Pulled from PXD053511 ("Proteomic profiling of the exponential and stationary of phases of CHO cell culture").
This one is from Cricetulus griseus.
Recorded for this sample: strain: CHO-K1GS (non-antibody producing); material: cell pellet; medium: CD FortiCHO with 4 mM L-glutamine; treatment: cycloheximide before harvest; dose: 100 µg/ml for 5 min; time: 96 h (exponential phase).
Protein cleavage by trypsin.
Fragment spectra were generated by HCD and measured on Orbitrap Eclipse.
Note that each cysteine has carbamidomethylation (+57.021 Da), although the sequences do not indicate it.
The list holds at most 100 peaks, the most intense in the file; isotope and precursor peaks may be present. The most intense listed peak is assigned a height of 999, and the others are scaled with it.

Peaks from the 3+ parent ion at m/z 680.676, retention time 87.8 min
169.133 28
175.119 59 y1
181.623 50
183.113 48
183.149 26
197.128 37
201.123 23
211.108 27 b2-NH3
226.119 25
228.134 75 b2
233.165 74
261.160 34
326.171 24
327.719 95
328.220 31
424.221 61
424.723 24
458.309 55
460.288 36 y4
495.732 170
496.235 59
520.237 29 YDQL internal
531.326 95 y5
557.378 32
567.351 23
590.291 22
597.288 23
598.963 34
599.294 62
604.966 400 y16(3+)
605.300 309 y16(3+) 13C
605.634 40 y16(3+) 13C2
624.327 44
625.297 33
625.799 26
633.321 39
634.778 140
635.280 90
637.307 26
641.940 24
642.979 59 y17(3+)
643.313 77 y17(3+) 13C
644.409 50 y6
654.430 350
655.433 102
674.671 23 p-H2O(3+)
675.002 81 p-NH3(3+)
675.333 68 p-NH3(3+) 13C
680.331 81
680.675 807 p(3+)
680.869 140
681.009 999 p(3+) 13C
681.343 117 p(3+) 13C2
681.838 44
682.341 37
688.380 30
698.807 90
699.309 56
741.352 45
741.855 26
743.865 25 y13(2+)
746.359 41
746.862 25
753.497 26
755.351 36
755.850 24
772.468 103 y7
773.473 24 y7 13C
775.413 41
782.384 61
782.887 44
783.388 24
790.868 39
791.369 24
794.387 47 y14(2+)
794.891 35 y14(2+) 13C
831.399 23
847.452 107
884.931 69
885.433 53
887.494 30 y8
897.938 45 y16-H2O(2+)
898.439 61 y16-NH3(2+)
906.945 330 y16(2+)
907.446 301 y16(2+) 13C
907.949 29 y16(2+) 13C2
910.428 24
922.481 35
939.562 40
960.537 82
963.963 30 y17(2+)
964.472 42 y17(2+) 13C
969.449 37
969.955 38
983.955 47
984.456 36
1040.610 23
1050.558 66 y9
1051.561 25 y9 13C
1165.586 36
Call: LNPQTGLIDYDQLALTAR and a calcium ion in place of two protons (+37.947 Da), position not fixed by the fragments
ID confidence: fairly high, 90%
Observed mass: 2039.006 Da